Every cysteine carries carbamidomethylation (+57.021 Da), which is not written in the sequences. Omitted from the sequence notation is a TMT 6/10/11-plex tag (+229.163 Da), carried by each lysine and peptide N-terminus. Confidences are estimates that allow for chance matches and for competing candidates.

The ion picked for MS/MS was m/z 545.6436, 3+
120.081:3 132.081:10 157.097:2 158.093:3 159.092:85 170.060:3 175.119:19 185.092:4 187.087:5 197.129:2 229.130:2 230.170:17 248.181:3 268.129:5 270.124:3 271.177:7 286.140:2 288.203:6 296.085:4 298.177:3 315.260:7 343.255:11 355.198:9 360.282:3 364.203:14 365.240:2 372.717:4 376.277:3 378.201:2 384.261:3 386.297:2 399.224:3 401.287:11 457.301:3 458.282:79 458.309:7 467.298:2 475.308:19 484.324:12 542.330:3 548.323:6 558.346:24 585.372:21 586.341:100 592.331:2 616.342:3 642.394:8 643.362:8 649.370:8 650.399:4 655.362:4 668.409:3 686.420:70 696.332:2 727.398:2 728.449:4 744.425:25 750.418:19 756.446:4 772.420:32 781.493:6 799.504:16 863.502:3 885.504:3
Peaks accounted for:
y1 175.119
y2 288.203
y3 401.287
y4 548.323
y5 649.370
y6 750.418
y7 863.502
b1 343.255
b2 458.282
b3 586.341
b4 772.420
b5 885.504
y1-NH3 158.093
y2-NH3 271.177
y3-NH3 384.261
y4-CH4SO 484.324
y5-CH4SO 585.372
y6-CH4SO 686.420
y7-CH4SO 799.504
a1 315.260
a3 558.346
a4 744.425
immonium W 159.092
cleaved tag 230.170
Assignment: LDQWLTTM[Oxidation]LLR
Match confidence: high, 99%
Also possible: none found
Modified residues: oxidation on M8 | Theoretical neutral mass: 1633.9065 Da | Share of listed intensity explained: 77% | Backbone bonds with an ion: 10 of 10 | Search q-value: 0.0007 | Order not shown by the fragments: none

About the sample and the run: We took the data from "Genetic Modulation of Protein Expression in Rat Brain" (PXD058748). Sample organism: Rattus norvegicus. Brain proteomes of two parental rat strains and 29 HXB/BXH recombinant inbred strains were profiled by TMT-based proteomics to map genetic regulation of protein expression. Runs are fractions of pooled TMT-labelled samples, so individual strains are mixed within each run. Recorded for this sample: material: whole brain. Cleavage enzyme: trypsin. Peptides were fragmented with HCD and the spectra were recorded on Orbitrap Fusion.